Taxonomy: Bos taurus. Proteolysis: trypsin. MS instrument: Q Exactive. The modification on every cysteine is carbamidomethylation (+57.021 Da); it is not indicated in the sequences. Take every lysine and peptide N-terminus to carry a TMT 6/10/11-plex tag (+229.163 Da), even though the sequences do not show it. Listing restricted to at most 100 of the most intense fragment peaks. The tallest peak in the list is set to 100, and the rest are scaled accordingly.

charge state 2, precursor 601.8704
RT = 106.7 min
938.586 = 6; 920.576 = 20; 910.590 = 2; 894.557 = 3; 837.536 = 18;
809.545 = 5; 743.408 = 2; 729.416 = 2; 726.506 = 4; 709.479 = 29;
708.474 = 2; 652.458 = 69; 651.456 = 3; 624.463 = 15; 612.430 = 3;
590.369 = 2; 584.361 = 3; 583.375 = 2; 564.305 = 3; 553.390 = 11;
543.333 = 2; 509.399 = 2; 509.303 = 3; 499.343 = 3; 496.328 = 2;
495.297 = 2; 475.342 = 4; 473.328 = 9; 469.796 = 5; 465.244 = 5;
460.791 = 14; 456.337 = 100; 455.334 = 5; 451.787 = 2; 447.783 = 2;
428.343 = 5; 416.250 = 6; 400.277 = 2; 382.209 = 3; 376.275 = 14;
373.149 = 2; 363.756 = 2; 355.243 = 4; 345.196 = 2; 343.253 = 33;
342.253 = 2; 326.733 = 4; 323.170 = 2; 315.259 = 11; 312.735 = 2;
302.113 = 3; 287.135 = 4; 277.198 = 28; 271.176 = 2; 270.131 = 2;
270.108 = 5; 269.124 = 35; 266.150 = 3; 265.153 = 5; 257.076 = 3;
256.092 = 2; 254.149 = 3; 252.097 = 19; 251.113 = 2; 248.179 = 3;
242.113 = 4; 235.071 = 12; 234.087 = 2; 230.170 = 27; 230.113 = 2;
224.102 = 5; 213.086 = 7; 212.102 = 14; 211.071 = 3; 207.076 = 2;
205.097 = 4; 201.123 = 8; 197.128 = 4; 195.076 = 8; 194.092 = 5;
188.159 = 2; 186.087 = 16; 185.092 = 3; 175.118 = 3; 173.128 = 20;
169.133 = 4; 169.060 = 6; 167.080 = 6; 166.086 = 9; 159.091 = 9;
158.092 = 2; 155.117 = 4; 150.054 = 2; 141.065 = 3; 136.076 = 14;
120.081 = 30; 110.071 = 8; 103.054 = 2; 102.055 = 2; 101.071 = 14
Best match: LLPVGQTVF
Certainty: 99%
Mods: only the fixed ones
Formula: C55[13C]4H96N11[15N]O14
Calculated monoisotopic mass: 1201.7273 Da
Explained intensity: 63%
Bond coverage: 8 of 8
Assigned peaks: 456.337 b2 | 652.458 b4 | 269.124 int. GQT-H2O | 343.253 b1 | 120.081 imm F | 709.479 b5 | 230.170 tag ion | 920.576 b7-H2O | 173.128 int. TV-CO | 837.536 b6 | 186.087 int. GQ | 624.463 a4 | 101.071 imm Q | 212.102 int. QT-H2O | 315.259 a1 | 553.390 b3 | 166.086 y1 | 201.123 int. TV | 938.586 b7 | 428.343 a2 | 809.545 a6 | 265.153 y2 | 169.133 int. PV-CO | 287.135 int. GQT | 197.128 int. PV | 382.209 int. PVGQ | 254.149 int. PVG | 158.092 int. GQ-CO | 230.113 int. QT | 910.590 a7